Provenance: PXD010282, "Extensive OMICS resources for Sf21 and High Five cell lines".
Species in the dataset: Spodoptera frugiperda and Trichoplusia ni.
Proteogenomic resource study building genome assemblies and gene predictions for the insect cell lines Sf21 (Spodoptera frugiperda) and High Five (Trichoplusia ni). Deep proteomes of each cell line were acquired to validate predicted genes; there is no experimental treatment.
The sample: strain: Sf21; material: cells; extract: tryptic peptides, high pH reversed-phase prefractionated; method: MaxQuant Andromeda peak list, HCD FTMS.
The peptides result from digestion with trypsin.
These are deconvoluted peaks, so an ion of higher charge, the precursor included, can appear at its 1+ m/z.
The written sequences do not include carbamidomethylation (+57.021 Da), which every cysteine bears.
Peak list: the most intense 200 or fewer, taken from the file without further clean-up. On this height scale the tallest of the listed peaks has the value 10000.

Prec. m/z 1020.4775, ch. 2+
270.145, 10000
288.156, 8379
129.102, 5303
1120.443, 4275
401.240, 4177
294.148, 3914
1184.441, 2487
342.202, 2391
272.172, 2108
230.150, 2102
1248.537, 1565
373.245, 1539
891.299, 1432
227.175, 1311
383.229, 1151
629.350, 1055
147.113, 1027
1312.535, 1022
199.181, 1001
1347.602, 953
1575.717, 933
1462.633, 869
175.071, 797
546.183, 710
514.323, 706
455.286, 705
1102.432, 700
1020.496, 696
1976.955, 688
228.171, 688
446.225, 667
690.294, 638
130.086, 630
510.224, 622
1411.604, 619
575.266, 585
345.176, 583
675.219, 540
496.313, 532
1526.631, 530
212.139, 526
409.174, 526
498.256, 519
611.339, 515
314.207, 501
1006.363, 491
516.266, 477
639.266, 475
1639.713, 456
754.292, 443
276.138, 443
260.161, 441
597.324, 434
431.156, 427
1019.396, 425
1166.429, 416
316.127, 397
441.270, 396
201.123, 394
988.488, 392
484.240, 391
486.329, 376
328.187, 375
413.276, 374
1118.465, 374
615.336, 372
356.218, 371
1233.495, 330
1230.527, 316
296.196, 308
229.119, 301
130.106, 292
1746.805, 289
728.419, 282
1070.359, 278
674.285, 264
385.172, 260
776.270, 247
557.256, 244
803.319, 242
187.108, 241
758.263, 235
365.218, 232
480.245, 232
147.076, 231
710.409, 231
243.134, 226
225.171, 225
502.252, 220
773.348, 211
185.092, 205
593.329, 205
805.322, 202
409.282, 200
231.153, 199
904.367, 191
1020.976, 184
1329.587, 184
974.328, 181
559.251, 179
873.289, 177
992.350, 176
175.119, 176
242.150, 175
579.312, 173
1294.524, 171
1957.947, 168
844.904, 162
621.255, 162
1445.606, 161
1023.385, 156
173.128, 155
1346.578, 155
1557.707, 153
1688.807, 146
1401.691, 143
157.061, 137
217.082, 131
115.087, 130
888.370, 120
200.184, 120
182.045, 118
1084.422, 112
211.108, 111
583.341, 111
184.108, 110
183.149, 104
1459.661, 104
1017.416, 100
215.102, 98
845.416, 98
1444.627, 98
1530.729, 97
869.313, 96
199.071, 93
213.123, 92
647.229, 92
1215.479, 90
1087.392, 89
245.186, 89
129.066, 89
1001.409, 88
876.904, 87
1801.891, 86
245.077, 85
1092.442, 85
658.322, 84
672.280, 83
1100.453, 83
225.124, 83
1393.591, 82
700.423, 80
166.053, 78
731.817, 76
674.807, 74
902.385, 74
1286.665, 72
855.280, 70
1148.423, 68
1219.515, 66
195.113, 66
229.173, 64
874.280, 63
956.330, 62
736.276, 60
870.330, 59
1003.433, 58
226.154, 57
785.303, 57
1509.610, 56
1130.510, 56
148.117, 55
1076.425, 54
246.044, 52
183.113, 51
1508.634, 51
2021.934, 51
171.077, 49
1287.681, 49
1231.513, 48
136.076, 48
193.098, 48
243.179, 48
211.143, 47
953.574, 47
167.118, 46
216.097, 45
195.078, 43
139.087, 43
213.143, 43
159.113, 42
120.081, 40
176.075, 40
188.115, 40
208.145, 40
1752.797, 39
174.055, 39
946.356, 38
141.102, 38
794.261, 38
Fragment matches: y1 at 147.113, y2 at 294.148, y3 at 409.174, y4 at 510.224, y5 at 639.266, y6 at 754.292, y7 at 869.313, y8 at 1087.392, y9 at 1184.441, y10 at 1312.535, y11 at 1411.604, y12 at 1526.631, y13 at 1639.713, y14 at 1752.797, y14++ at 876.904, b2 at 175.071, b3 at 288.156, b4 at 401.240, b5 at 514.323, b6 at 629.350, b7 at 728.419, b9 at 953.574, b11 at 1286.665, b12 at 1401.691, b13 at 1530.729, b15 at 1746.805, y1-H2O at 129.102, y1-NH3 at 130.086, y2-CH4SO at 230.150, y2-H2O at 276.138, y3-CH4SO at 345.176, y4-CH4SO at 446.225, y5-CH4SO at 575.266, y5-H2O at 621.255, y6-CH4SO at 690.294, y6-H2O at 736.276, y7-CH4SO at 805.322, y8-CH4SO at 1023.385, y8-NH3 at 1070.359, y9-CH4SO at 1120.443, y9-H2O at 1166.429, y10-CH4SO at 1248.537, y10-H2O at 1294.524, y11-CH4SO at 1347.602, y11-H2O at 1393.591, y12-CH4SO at 1462.633, y12-H2O at 1508.634, y12-NH3 at 1509.610, y13-CH4SO at 1575.717, y14-CH4SO at 1688.807, y14-CH4SO++ at 844.904, y15-CH4SO at 1801.891, b2-H2O at 157.061, b3-H2O at 270.145, b4-H2O at 383.229, b5-H2O at 496.313, b6-H2O at 611.339, b7-H2O at 710.409, a2 at 147.076, a3 at 260.161, a4 at 373.245, a5 at 486.329, a7 at 700.423, int SI-CO at 173.128, int SI-H2O at 183.113, int DV-CO at 187.108, int TD-H2O at 199.071, int II-CO at 199.181, int SI at 201.123, int DV at 215.102, int TD at 217.082, int KP at 226.154, int II at 227.175, int VK at 228.171, int LD at 229.119, int DE at 245.077, int SII-H2O at 296.196, int SII at 314.207, int PW(+31.99) at 316.127, int LDV at 328.187, int ILD at 342.202, int PW(+31.99)D at 431.156, int ILDV at 441.270, int IILD at 455.286, int PW(+31.99)DD at 546.183, int KPW(+31.99)D at 559.251, int PW(+31.99)DDET at 776.270, y1-H2O 13C at 130.106, y1 13C at 148.117, b2 13C at 176.075, int II-CO 13C at 200.184, int VK 13C at 229.173, y2-CH4SO 13C at 231.153
Peptide candidates:
1. SSIILDVKPW(+31.99)DDETDM(+15.99)K (0.55)
2. SSILLDVKPW(+31.99)DDETDM(+15.99)K (0.30)